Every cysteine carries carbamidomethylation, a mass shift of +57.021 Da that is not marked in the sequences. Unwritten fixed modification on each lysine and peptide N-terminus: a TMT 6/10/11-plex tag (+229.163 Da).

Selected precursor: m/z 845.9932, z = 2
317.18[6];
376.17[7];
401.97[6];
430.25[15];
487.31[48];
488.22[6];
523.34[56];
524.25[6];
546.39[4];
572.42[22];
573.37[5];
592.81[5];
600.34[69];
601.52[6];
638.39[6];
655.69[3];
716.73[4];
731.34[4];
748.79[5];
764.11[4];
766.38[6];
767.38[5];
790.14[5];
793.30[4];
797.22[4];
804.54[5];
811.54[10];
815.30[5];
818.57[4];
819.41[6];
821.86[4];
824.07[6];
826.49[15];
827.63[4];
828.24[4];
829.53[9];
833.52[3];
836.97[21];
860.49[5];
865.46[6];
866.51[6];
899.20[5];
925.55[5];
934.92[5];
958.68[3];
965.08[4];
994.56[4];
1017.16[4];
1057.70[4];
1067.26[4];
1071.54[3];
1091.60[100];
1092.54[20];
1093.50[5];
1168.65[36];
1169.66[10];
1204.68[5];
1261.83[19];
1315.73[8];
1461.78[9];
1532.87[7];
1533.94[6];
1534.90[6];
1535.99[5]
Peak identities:
y7	1091.60
b4	600.34
y2	523.34
b3	487.31
b9	1168.65
a4	572.42
prec-18(2+)	836.97
y7 iso1	1092.54
y9	1261.83
b6	826.49
b2	430.25
b9 iso1	1169.66
b10	1315.73
y1	376.17
y2 iso1	524.25
y3	638.39
b3 iso1	488.22
b1	317.18
b4 iso1	601.52
y4	766.38
y5	865.46
b7	925.55
y8	1204.68
b6 iso1	827.63
y6	994.56
y7(2+)	546.39
First choice: SIGIPEVQDFK
Probability: 99%
Modified residues: only the fixed ones; Formula: C72[13C]8H129N15[15N]2O22; Theoretical neutral mass: 1689.9707 Da; Matched intensity: 73%; Source protein: Microtubule-actin cross-linking factor 1, isoforms 6/7 (MACF1, O94854); Position in protein: 200-210; Neutral mass: 1689.972 Da; Order not fixed by the main ion series: none

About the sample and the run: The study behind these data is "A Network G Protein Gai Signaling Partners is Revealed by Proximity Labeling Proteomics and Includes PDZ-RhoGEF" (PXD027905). Origin (species): Homo sapiens. Proteolysis: trypsin. The instrument was Orbitrap Fusion, and the fragmentation method was CID. The fragment scans are low resolution (about ±0.5 m/z).